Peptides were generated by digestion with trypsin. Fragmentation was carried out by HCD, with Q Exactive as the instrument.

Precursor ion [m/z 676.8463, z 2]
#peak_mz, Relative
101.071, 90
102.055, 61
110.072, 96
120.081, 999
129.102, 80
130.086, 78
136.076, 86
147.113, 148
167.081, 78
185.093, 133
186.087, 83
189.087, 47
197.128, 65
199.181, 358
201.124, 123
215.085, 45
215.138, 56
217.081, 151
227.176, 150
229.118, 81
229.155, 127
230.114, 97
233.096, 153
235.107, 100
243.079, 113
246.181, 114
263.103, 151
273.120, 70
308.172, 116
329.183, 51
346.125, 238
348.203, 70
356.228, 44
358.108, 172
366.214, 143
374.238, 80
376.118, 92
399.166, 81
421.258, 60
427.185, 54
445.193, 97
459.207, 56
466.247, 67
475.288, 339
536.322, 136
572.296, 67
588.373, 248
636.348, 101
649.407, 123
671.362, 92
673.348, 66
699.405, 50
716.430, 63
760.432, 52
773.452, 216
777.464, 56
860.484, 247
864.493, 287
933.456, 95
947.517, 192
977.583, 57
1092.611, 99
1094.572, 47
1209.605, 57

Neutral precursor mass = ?
Computed: 1351.678 Da. Method: (m/z − 1.00728) × 2.

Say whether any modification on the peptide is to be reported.
Nope.

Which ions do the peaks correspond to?
- y2, 229.16
- y3, 366.21
- y5, 536.32
- y6, 649.41
- y7, 777.46
- y8, 864.49
- y9, 977.58
- y10, 1092.61
- b3, 376.12
- y3-H2O, 348.20
- y7-NH3, 760.43
- b2-H2O, 243.08
- b3-H2O, 358.11
- a1, 102.06
- a2, 233.10
- internal GIH, 308.17
- internal LSQ, 329.18
- internal LGIH, 421.26
- immonium Q, 101.07
- immonium H, 110.07

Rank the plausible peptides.
EMDLSQLGIHPL (99%)

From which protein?
ATP-dependent RNA helicase DDX54 (DDX54, A0A8V0ZFN9, Gallus gallus), residues 496 to 507.

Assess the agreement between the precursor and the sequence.
m/z (calc) = 676.8476; error = -1.9 ppm.

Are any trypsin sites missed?
None present.